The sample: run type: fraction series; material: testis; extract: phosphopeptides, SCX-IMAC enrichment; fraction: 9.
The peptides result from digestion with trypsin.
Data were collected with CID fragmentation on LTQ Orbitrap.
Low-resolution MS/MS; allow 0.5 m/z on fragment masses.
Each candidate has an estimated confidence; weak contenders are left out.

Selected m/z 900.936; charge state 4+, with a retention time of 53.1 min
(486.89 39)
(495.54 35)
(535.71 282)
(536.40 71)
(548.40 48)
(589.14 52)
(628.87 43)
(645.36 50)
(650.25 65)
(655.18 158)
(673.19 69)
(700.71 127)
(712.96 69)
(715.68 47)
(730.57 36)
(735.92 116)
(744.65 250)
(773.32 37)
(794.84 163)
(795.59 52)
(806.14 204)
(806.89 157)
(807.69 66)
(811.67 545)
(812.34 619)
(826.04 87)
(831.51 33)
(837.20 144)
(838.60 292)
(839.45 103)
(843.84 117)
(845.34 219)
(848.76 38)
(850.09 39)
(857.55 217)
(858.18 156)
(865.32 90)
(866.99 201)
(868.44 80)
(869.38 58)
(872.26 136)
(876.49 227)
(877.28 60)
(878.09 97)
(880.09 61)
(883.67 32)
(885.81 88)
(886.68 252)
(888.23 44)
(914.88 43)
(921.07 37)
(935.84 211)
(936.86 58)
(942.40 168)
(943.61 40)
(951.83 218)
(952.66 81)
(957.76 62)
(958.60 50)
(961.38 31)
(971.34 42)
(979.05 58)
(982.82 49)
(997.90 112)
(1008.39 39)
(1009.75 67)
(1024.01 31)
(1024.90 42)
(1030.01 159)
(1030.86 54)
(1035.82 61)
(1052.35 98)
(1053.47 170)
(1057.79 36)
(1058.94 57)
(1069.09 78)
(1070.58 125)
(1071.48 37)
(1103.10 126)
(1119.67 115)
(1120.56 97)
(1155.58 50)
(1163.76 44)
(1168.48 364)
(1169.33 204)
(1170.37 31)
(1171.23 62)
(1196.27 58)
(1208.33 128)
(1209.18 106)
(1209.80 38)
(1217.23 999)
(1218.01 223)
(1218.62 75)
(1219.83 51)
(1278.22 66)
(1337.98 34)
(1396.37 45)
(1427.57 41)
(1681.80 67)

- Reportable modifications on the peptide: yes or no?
  Yes, specifically phosphorylation on S3 and carbamidomethylation on C9.

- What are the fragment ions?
  961.38 y9 | 1119.67 y11 +AS | 794.84 y16(2+) | 838.60 y17(2+) +S | 866.99 y18(2+) +G | 951.83 y20(2+) +LG | 1103.10 y23(2+) +TSN | 735.92 y23(3+) | 1217.23 y25(2+) +PM | 935.84 y28(3+) +LC(cam)V | 1030.01 y31(3+) +PGQ | 1208.33 y25-H2O(2+) | 971.34 b9-H3PO4 | 1070.58 b10-H3PO4 | 700.71 b13-H3PO4(2+) | 1681.80 b15-NH3 | 857.55 b16-H3PO4(2+) | 885.81 b17-H3PO4(2+) | 535.71 b10-H3PO4(2+) or b9(2+) | 811.67 y25(3+) or b8-H3PO4 | 997.90 y30(3+) or b19-H2O(2+) | 1052.35 b9-NH3 or y22(2+) | 1168.48 b10 or y24(2+) | 876.49 parent-H3PO4(4+) | 1071.48 b10-H3PO4 iso1 | 1120.56 y11 iso1

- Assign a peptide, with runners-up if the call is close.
  KFS(ph)APGQLC(cam)VPMTSNLGGSTPISAASATSLGHFTK
How sure: firm, 99%